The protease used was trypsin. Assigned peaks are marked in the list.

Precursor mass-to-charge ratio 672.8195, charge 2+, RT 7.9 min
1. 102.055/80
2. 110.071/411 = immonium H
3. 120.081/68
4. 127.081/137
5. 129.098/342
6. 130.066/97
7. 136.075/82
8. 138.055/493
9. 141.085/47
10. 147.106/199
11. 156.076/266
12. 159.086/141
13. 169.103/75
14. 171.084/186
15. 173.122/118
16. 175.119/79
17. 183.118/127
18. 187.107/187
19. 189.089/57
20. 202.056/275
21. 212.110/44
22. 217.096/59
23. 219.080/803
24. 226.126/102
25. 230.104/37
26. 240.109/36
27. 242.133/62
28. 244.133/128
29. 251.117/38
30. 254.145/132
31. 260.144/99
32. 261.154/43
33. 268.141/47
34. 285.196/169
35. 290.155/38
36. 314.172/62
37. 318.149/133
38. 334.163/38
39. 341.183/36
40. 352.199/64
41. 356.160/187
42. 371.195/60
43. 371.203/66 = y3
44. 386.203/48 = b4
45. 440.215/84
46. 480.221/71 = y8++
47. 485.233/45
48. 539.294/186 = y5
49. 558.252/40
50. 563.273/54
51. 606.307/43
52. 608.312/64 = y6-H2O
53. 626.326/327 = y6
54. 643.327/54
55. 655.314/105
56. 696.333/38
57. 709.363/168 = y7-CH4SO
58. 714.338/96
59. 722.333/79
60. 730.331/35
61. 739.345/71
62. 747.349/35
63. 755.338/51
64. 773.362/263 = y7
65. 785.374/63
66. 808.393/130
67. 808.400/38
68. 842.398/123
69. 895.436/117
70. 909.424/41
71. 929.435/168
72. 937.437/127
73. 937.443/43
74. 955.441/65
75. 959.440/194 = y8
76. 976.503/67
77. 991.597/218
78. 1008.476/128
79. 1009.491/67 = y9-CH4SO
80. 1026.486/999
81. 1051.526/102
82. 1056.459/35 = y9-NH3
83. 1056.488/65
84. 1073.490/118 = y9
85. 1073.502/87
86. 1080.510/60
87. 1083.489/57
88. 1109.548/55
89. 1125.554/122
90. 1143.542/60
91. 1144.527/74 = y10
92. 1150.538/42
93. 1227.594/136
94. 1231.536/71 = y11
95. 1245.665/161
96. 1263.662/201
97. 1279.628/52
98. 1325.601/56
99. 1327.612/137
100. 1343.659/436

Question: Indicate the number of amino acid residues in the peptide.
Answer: The peptide has 12 residues.

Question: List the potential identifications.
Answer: LSANWM[+15.9949]SPASHK
Conf.: high, 99%